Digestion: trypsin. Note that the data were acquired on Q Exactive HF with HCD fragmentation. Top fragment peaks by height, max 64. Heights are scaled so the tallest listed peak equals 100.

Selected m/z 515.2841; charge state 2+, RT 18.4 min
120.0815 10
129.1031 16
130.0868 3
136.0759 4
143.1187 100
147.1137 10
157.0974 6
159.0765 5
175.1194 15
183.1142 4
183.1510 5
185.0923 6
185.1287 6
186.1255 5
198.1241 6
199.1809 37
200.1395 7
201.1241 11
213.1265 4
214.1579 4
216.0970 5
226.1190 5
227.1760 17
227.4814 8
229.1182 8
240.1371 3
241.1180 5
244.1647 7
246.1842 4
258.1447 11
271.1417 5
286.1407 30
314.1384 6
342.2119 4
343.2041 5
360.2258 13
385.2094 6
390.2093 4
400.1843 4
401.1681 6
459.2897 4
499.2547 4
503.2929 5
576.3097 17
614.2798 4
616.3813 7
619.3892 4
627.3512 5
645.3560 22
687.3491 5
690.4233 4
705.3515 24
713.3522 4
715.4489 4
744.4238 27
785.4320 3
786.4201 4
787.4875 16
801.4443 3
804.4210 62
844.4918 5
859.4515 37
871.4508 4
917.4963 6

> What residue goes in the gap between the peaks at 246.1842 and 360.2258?
The spacing of 114.0416 matches asparagine (N), whose residue mass is 114.0429.

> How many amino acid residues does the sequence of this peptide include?
Its length is 9 residues.

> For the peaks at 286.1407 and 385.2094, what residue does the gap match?
The step is 99.0687; valine (V) has residue mass 99.0684 and matches it.

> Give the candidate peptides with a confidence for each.
#1 [+57.0215]-IDVEGVNVK (prob. 0.85)

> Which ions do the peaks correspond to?
129.10 (y1-H2O) | 130.09 (y1-NH3) | 143.12 (a1) | 147.11 (y1) | 246.18 (y2) | 258.14 (a2) | 271.14 (int. GVN) | 286.14 (b2) | 342.21 (y3-H2O) | 343.20 (y3-NH3) | 360.23 (y3) | 385.21 (b3) | 400.18 (int. EGVN) | 401.17 (int. DVEG) | 459.29 (y4) | 627.35 (y6-H2O) | 645.36 (y6) | 744.42 (y7) | 859.45 (y8)

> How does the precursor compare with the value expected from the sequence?
We calculate m/z 515.2824, so the error is +3.3 ppm.

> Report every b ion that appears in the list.
b2 and b3.